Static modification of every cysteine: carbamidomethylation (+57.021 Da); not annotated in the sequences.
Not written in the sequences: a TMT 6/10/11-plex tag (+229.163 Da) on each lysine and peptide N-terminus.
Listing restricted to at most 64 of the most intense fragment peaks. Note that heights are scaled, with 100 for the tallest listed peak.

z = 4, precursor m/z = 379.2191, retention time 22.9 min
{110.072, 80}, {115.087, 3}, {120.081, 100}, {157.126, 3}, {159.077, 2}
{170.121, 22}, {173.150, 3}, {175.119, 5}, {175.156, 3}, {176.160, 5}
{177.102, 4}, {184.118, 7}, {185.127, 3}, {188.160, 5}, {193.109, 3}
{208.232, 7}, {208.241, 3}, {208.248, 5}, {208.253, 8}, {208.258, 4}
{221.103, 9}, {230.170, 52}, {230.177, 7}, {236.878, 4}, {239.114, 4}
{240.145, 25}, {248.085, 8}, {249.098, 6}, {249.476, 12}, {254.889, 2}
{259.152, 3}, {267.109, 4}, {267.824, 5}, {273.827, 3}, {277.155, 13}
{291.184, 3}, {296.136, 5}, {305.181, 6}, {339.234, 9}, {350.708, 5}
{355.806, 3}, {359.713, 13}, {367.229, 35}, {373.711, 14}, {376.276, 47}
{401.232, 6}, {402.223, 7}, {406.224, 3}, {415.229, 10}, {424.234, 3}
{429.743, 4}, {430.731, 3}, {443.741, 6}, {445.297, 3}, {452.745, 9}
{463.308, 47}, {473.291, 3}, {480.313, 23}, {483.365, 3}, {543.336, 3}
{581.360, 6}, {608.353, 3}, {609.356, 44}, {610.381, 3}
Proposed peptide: HLEHTGFSK
Assignment confidence: firm, 99%
Alternative assignments: none
Modified residues: only the fixed ones | Molecular formula: C63[13C]8H110N16[15N]2O18 | Precursor error: +1.2 ppm | Share of listed intensity explained: 72% | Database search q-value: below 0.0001 | Source protein: Iron-responsive element-binding protein 2 (IREB2, P48200) | Species: Homo sapiens | Measured neutral mass: 1512.847 Da | Residues whose order the peaks leave open: none
Fragment annotation:
{110.072, 80} imm. H, {115.087, 3} none, {120.081, 100} imm. F, {157.126, 3} none, {159.077, 2} int TG
{170.121, 22} none, {173.150, 3} none, {175.119, 5} none, {175.156, 3} none, {176.160, 5} none
{177.102, 4} none, {184.118, 7} b(1)++, {185.127, 3} none, {188.160, 5} none, {193.109, 3} none
{208.232, 7} none, {208.241, 3} none, {208.248, 5} none, {208.253, 8} none, {208.258, 4} none
{221.103, 9} int HT-H2O, {230.170, 52} whole tag, {230.177, 7} none, {236.878, 4} none, {239.114, 4} int HT
{240.145, 25} none, {248.085, 8} none, {249.098, 6} int EH-H2O, {249.476, 12} b(4)+++, {254.889, 2} none
{259.152, 3} none, {267.109, 4} int EH, {267.824, 5} none, {273.827, 3} none, {277.155, 13} none
{291.184, 3} none, {296.136, 5} int HTG, {305.181, 6} b(3)++, {339.234, 9} a(1), {350.708, 5} none
{355.806, 3} none, {359.713, 13} none, {367.229, 35} b(1), {373.711, 14} b(4)++, {376.276, 47} y(1)
{401.232, 6} none, {402.223, 7} none, {406.224, 3} none, {415.229, 10} b(5)-H2O++, {424.234, 3} b(5)++
{429.743, 4} none, {430.731, 3} none, {443.741, 6} b(6)-H2O++, {445.297, 3} y(2)-H2O, {452.745, 9} b(6)++
{463.308, 47} y(2), {473.291, 3} none, {480.313, 23} b(2), {483.365, 3} none, {543.336, 3} none
{581.360, 6} a(3), {608.353, 3} none, {609.356, 44} b(3), {610.381, 3} y(3)

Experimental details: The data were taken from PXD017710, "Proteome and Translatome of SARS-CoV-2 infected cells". The analysed material came from Homo sapiens. The sample: run type: fraction series; material: cells; fraction: 7. Proteins were proteolysed with trypsin. Instrument: Q Exactive HF; fragmentation: HCD.